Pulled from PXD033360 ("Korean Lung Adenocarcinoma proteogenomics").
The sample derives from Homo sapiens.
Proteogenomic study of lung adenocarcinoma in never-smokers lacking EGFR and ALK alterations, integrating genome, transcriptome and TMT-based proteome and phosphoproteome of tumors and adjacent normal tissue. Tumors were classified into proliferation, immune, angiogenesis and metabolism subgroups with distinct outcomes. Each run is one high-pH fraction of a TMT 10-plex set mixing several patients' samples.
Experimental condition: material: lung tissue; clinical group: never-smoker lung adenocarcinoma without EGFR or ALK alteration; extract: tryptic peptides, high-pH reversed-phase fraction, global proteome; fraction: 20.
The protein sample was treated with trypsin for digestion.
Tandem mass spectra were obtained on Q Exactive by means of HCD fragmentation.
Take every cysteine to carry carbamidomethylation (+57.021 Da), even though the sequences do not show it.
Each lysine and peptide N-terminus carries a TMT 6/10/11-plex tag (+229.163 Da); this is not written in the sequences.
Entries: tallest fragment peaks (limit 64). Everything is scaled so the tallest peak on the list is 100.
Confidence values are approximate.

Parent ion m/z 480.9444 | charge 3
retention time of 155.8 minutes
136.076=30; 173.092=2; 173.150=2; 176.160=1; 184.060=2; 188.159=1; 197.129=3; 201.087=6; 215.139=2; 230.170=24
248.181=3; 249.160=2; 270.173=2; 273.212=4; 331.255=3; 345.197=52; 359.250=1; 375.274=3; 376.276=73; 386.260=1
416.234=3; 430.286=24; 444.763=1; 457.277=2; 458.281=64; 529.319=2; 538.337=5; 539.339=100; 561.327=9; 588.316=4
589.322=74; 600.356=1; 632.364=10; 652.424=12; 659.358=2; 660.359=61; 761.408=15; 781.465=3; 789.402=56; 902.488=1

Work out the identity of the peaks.
376.28 [y(1) +K], 539.34 [y(2) +Y], 270.17 [y(2)++], 652.42 [y(3) +I], 781.47 [y(4) +E], 345.20 [b(1) +D], 458.28 [b(2) +I], 589.32 [b(3) +M], 660.36 [b(4) +A], 789.40 [b(5) +E], 902.49 [b(6) +I], 359.25 [y(1)-NH3], 430.29 [a(2)], 561.33 [a(3)], 632.36 [a(4)], 761.41 [a(5)], 173.09 [internal AE-CO], 201.09 [internal AE], 136.08 [imm. Y], 230.17 [cleaved tag]

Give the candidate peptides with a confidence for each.
DIMAEIYK
How sure: very high, 99%

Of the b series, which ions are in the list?
b1, b2, b3, b4, b5 and b6.

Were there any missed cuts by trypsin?
The peptide contains none.

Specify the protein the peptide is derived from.
Cathepsin B (CTSB, P07858), residues 238 to 245.

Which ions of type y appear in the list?
y1, y2, y3 and y4.